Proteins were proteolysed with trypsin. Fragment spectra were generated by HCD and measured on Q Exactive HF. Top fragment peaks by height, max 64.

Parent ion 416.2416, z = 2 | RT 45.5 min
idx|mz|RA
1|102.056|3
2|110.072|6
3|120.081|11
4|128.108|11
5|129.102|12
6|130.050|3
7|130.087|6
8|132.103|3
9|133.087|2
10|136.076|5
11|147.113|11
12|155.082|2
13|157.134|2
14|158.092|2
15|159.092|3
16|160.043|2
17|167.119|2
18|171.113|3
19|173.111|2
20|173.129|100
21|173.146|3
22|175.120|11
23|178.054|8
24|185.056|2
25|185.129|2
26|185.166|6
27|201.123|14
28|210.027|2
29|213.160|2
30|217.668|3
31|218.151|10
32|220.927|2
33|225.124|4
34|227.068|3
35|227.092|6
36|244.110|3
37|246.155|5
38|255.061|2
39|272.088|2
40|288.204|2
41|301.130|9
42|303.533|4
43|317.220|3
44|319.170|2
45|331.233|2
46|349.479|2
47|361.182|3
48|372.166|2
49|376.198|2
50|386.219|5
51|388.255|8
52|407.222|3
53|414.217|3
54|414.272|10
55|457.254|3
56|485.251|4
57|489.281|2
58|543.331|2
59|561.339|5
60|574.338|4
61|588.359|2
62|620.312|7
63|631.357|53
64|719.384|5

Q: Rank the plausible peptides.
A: SIGWGIAK - confident, 99%

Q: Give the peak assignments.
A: {"129.10": "y1-H2O", "130.09": "y1-NH3", "147.11": "y1", "157.13": "IA-CO internal", "159.09": "W immonium", "171.11": "IG internal", "173.13": "a2", "185.13": "IA internal", "201.12": "b2", "218.15": "y2", "244.11": "GW internal", "301.13": "GWG internal", "331.23": "y3", "388.26": "y4", "414.22": "IGWG internal", "574.34": "y5", "631.36": "y6"}

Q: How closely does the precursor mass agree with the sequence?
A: The m/z should be 416.2398 in theory, so the error is +4.3 ppm.